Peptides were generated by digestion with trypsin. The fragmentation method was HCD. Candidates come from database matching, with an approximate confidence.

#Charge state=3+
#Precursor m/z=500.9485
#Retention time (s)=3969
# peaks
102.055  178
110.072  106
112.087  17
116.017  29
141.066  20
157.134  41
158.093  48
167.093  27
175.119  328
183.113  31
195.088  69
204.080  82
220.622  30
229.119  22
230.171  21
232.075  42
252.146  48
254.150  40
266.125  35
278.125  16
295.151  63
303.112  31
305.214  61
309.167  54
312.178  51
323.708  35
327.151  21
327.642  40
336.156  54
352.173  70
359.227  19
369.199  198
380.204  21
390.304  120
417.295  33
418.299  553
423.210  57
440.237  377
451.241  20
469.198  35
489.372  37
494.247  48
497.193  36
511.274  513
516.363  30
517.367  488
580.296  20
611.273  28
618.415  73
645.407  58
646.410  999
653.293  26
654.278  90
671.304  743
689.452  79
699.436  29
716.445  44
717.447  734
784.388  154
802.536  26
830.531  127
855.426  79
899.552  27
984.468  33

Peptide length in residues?
11 residues long.

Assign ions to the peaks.
y1 +R (175.119) | y2 +H (312.178) | y3 +G (369.199) | y4 +A (440.237) | y4(2+) (220.622) | y5 +A (511.274) | y6 +C[+57.0215] (671.304) | y6(2+) (336.156) | y7 +L (784.388) | y8 +A (855.426) | y9 +E (984.468) | b1 +[+304.2071]-L (418.299) | b2 +V (517.367) | b3 +E (646.410) | b4 +A (717.447) | b5 +L (830.531) | y1-NH3 (158.093) | y2-NH3 (295.151) | y3-NH3 (352.173) | y4-NH3 (423.210) | y5-NH3 (494.247) | y6-NH3 (654.278) | y6-NH3(2+) (327.642) | b4-H2O (699.436) | a1 (390.304) | a2 (489.372) | a3 (618.415) | a4 (689.452) | a5 (802.536) | int. GH-CO (167.093) | int. GH (195.088) | int. C[+57.0215]A-CO (204.080) | int. VE (229.119) | int. C[+57.0215]A (232.075) | int. AGH (266.125) | int. C[+57.0215]AA (303.112) | E immonium (102.055) | H immonium (110.072) | R-NH3 immonium (112.087) | cleaved tag (305.214)

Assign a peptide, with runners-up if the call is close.
* [+304.2071]-LVEALC[+57.0215]AAGHR (confident, 99%)

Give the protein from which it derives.
Thymidylate kinase (DTYMK, P23919, Homo sapiens), residues 26 to 36.

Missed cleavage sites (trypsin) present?
Zero missed sites.

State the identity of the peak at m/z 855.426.
Peak m/z 855.426 -> y8: the last 8 residues (ALCAAGHR), charge 1+.

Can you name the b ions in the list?
b1, b2, b3, b4 and b5.